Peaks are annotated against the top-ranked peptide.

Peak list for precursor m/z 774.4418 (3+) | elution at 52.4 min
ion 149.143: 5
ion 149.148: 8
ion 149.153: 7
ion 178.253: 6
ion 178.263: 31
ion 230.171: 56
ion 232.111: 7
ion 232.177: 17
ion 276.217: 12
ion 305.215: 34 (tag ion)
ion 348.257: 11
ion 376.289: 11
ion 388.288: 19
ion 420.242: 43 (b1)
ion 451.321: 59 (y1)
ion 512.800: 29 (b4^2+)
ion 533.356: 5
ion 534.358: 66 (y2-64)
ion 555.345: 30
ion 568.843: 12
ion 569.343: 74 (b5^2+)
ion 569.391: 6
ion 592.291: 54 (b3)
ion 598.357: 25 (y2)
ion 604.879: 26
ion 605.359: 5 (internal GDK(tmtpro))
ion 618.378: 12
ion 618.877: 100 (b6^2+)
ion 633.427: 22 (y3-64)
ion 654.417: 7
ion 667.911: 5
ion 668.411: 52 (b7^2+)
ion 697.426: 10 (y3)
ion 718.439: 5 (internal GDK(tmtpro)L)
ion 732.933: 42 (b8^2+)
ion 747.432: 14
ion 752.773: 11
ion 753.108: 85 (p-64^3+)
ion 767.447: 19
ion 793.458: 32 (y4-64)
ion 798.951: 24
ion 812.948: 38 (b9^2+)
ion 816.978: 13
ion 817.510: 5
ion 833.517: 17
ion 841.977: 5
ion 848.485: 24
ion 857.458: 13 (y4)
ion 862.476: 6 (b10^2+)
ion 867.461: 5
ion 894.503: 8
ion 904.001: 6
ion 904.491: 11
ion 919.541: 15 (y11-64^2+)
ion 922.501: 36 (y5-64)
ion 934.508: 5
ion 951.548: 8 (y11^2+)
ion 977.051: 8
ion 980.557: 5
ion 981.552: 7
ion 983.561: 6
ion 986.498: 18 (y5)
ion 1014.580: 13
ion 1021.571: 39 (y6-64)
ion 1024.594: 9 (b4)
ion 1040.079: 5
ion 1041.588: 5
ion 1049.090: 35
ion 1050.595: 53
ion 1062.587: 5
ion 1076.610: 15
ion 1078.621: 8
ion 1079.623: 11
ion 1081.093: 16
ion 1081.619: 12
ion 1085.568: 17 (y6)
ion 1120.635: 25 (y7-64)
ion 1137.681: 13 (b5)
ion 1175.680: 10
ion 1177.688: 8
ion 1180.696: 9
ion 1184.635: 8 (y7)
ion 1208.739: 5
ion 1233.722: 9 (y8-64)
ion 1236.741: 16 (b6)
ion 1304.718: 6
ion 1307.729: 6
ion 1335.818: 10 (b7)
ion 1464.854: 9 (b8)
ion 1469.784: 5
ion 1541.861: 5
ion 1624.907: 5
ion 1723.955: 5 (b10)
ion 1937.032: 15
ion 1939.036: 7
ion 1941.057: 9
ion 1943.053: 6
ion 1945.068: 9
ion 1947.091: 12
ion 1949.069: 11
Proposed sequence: (tmtpro)-DGDK(tmtpro)LVVEC(cam)VM(ox)K(tmtpro) (confidence 99%)
PTMs: a TMTpro tag on the N-terminus, a TMTpro tag on K4, carbamidomethylation on C9, oxidation on M11 and a TMTpro tag on K12; Calculated mass: 2320.2952 Da; Species: Mus musculus; Order taken from the database: G2-D3

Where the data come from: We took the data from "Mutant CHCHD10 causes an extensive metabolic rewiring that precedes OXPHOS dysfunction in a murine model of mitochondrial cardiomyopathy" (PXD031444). The origin of the sample is Mus musculus. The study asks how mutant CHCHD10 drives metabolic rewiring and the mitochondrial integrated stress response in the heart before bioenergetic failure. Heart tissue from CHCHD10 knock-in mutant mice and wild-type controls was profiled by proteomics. Recorded for this sample: material: heart. The peptides come from proteins digested with trypsin. MS2 spectra: HCD, acquired on Orbitrap Fusion Lumos.